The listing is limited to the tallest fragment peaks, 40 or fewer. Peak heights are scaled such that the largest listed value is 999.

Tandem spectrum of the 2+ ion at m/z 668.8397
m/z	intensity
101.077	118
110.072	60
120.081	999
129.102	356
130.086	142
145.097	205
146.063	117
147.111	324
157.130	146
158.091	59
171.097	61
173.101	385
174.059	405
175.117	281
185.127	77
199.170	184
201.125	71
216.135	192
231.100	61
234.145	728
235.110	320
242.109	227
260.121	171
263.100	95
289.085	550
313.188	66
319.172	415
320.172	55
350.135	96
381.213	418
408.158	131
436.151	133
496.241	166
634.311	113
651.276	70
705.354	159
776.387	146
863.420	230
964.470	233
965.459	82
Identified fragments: 145.097 = a2, 158.091 = y1-NH3, 175.117 = y1, 242.109 = b3-H2O, 260.121 = b3, 319.172 = y3, 634.311 = y6, 705.354 = y7, 776.387 = y8, 863.420 = y9, 964.470 = y10
Peptide: TASLTSAASIDGSR - firm
PTMs: none
Formula: C53H93N17O23
Calculated mass: 1335.6630 Da
Error: +1.4 ppm
Share of listed intensity explained: 25%
Cleavages seen: 8 of 13
Organism: Mus musculus
Residues whose order the peaks leave open: T1-S3, S9-D11, G12-S13

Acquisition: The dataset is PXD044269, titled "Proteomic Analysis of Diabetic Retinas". organism=Mus musculus. Recorded for this sample: strain: C57BL/6J; material: retina; extract: global proteome (no glycan enrichment). Protein cleavage by trypsin. The measurements were made on LTQ Orbitrap Velos.